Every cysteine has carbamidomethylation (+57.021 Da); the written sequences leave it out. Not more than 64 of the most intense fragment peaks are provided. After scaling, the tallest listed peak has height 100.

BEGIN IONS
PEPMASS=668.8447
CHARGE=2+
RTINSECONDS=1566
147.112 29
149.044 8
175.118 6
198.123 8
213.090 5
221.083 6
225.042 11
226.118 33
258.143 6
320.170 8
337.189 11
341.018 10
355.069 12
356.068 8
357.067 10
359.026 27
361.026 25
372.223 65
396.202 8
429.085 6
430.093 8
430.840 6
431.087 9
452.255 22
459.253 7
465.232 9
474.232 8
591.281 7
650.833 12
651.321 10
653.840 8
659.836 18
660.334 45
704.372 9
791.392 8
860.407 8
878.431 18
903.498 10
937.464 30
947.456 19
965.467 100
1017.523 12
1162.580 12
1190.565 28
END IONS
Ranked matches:
1. RYPSSISSSPQK (99%)
Formula: C57H93N17O20; Theoretical neutral mass: 1335.6783 Da; Precursor mass error: -2.6 ppm; Intensity explained: 67%; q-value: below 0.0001; Precursor neutral mass: 1335.675 Da
Fragment assignments:
mz,ion
147.112,y1
198.123,int(PQ-CO)
226.118,int(PQ)
258.143,y2-NH3
320.170,b2
372.223,y3
396.202,b7^2
459.253,y4
474.232,b9-H2O^2
591.281,b5
659.836,prec-H2O^2
660.334,prec-NH3^2
704.372,b6
791.392,b7
860.407,b8-H2O
878.431,b8
937.464,a9
947.456,b9-H2O
965.467,b9
1017.523,y10
1162.580,y11-H2O
1190.565,b11

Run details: Sample: Cricetulus griseus. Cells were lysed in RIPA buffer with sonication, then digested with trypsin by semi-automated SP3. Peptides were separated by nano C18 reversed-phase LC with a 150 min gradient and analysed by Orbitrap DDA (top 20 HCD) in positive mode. Recorded for this sample: strain: CHO-K1 (monoclonal antibody producing); material: cells; medium: SFM-II; treatment: temperature shift to 31 °C. Protein digestion was performed with trypsin. Measured on Orbitrap Eclipse (HCD).